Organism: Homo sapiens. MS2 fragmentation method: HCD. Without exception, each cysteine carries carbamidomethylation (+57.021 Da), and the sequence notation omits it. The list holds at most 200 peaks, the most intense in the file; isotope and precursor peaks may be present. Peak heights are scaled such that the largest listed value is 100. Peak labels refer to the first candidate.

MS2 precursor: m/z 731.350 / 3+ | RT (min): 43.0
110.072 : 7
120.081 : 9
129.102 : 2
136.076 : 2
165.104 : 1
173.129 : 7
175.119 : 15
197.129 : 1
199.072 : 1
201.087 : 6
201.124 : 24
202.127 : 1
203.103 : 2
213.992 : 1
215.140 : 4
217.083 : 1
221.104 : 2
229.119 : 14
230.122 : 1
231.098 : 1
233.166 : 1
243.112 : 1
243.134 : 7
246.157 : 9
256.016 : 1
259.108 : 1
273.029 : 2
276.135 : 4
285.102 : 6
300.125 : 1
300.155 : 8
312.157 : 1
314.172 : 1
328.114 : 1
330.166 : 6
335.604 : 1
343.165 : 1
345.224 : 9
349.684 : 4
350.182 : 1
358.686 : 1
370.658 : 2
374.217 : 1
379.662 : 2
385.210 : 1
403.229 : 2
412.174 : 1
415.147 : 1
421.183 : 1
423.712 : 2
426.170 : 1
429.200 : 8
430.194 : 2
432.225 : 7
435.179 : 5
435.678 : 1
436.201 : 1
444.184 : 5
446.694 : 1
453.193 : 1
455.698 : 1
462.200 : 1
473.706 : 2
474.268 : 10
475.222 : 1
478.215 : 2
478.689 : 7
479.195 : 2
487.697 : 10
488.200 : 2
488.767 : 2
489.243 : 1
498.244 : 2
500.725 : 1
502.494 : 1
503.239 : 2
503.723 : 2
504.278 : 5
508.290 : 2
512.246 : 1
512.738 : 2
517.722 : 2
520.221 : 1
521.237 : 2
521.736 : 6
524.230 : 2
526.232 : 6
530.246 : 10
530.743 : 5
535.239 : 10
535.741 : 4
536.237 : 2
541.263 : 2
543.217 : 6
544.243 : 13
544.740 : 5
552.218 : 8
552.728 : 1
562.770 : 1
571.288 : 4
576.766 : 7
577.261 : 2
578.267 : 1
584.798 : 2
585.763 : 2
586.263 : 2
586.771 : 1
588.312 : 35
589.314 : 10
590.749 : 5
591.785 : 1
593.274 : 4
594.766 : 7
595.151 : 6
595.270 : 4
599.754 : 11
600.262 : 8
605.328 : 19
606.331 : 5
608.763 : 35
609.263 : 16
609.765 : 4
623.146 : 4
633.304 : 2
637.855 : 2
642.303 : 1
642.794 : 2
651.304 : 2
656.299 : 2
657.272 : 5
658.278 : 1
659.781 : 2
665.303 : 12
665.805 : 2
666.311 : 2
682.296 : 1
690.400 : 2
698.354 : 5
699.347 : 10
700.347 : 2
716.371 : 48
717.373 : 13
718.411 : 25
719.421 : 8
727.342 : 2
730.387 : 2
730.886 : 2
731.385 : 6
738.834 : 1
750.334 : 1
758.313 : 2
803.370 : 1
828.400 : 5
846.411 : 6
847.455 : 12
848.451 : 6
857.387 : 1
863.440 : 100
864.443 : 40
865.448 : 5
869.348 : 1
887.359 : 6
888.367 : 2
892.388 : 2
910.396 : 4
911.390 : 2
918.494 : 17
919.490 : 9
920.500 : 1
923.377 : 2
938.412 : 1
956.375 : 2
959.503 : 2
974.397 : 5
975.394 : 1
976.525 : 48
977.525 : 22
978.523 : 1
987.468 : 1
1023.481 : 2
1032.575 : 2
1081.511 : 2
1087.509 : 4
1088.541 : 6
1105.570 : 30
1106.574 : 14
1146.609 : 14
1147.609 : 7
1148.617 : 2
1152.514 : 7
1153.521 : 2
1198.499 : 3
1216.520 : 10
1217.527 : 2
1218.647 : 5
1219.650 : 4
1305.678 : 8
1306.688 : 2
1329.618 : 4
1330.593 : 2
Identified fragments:
110.07 → immonium H
120.08 → immonium F
173.13 → int(SL-CO)
175.12 → y1
199.07 → int(DT-H2O)
201.12 → int(SL)
202.13 → int(SL) M+1
203.10 → int(TE-CO)
215.14 → int(LE-CO)
217.08 → int(DT)
221.10 → b2-CH4SO
229.12 → int(EV)
230.12 → int(EV) M+1
231.10 → int(TE)
243.11 → int(QN)
243.13 → int(LE)
246.16 → y2
276.14 → int(FQ)
285.10 → b2
300.16 → int(EVA)
312.16 → int(ESL-H2O)
330.17 → int(ESL)
343.17 → int(NEV)
345.22 → y3
349.68 → y6-H2O++
350.18 → y6-H2O++ M+1
358.69 → y6++
370.66 → b6-H2O++
379.66 → b6++
423.71 → y7-NH3++
432.23 → y7++
435.18 → b7-H2O++
435.68 → b7-H2O++ M+1
444.18 → b7++
474.27 → y4
478.69 → b8-H2O++
479.20 → b8-H2O++ M+1
487.70 → b8++
488.20 → b8++ M+1
488.77 → y8++
524.23 → b4-H2O
535.24 → b9-H2O++
535.74 → b9-H2O++ M+1
536.24 → b9-H2O++ M+2
544.24 → b9++
544.74 → b9++ M+1
571.29 → y5-NH3
588.31 → y5
589.31 → y5 M+1
593.27 → b5-CH4SO
599.75 → b10-H2O++
608.76 → b10++
609.26 → b10++ M+1
609.77 → b10++ M+2
656.30 → b11-H2O++
657.27 → b5
658.28 → b5 M+1
665.30 → b11++
665.81 → b11++ M+1
666.31 → b11++ M+2
698.35 → y6-H2O
699.35 → y6-NH3
700.35 → y6-NH3 M+1
716.37 → y6
717.37 → y6 M+1
738.83 → b12++
758.31 → b6
846.41 → y7-NH3
863.44 → y7
864.44 → y7 M+1
865.45 → y7 M+2
869.35 → b7-H2O
887.36 → b7
888.37 → b7 M+1
910.40 → b8-CH4SO
956.38 → b8-H2O
959.50 → y8-NH3
974.40 → b8
975.39 → b8 M+1
976.53 → y8
977.53 → y8 M+1
978.52 → y8 M+2
1023.48 → b9-CH4SO
1088.54 → y9-NH3
1105.57 → y9
1106.57 → y9 M+1
1152.51 → b10-CH4SO
1153.52 → b10-CH4SO M+1
1198.50 → b10-H2O
1216.52 → b10
1217.53 → b10 M+1
1218.65 → y10
1219.65 → y10 M+1
1305.68 → y11
1306.69 → y11 M+1
1329.62 → b11
Peptide call: HM[+15.9949]KEDTESLEIFQNEVAR
Probability correct: 99%
Modified residues: oxidation on M2; Elemental formula: C92H146N26O34S; Calculated monoisotopic mass: 2191.0215 Da; Intensity explained: 70%; Species: Homo sapiens; Neutral mass: 2191.028 Da; Residues whose order the peaks leave open: H1-M2, K3-D5